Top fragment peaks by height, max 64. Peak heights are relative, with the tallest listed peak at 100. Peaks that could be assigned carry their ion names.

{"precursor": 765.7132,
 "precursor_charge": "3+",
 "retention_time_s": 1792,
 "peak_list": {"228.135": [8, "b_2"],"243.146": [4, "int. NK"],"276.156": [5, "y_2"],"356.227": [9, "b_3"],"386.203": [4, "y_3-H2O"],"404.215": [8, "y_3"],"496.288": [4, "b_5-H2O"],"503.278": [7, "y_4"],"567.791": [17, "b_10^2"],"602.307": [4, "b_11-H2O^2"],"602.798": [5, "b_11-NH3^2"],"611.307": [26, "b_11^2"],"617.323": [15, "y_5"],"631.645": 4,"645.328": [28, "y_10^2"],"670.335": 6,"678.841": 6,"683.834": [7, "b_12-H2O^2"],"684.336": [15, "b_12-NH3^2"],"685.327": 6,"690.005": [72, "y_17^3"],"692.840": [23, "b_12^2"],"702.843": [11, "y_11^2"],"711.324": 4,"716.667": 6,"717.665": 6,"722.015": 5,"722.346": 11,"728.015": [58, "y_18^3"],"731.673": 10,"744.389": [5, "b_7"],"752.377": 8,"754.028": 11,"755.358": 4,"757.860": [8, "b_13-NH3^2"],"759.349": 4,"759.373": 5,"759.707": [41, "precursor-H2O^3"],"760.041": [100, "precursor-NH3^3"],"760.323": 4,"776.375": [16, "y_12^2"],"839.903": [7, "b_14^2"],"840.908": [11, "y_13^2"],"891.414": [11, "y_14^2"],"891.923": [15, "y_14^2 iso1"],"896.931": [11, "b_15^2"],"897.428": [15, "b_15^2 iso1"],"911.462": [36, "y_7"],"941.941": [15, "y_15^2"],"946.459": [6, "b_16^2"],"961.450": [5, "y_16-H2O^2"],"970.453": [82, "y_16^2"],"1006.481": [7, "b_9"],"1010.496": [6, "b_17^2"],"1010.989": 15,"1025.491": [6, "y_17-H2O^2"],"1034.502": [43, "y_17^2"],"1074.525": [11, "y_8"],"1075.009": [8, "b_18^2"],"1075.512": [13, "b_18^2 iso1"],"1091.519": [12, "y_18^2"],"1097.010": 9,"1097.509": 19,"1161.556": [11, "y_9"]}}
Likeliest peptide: INKGTTEFDKSYFFNVQEK (very strong, 99%)
PTMs: none | Calculated mass: 2294.1219 Da | Precursor mass error: -1.8 ppm | Intensity explained: 85% | Bond coverage: 17 of 18 | Precursor neutral mass: 2294.118 Da | Residues the ladder does not order: none

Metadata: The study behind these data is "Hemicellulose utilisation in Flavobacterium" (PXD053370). Origin (species): Flavobacterium sp. F52. The protease used was trypsin. Measured on Orbitrap Fusion.